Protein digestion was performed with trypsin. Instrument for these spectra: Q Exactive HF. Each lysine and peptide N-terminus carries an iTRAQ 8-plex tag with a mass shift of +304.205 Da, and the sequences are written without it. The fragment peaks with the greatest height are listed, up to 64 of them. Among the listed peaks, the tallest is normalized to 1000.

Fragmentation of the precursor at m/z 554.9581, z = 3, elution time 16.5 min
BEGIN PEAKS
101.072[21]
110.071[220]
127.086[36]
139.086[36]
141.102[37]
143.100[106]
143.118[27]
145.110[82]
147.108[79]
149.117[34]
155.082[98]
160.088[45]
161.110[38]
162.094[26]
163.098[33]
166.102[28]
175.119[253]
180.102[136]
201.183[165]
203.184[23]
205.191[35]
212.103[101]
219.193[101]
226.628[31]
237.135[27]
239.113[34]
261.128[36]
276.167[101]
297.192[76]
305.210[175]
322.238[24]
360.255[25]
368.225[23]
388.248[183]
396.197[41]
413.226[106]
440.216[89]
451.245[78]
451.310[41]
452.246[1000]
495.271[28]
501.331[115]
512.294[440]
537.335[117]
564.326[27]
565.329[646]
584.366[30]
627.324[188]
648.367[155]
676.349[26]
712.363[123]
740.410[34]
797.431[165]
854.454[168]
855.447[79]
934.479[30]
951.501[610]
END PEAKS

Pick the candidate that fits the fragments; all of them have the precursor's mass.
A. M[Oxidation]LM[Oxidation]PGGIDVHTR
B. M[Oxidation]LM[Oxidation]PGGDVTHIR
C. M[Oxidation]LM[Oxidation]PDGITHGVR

Chosen: A (M[Oxidation]LM[Oxidation]PGGIDVHTR). b and y ions with a match: 12 for A, 8 for B and 6 for C.

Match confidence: high
Interpreted peaks:
175.12,y(1)
276.17,y(2)
413.23,y(3)
512.29,y(4)
627.32,y(5)
740.41,y(6)
797.43,y(7)
854.45,y(8)
951.50,y(9)
452.25,b(1)
565.33,b(2)
712.36,b(3)
396.20,y(3)-NH3
495.27,y(4)-NH3
934.48,y(9)-NH3
501.33,b(2)-CH4SO
648.37,b(3)-CH4SO
537.34,a(2)
127.09,int. PG-CO
155.08,int. PG
212.10,int. PGG
237.14,int. VH
239.11,int. HT
261.13,int. LM[Oxidation]
440.22,int. PGGID
110.07,imm. H
305.21,intact tag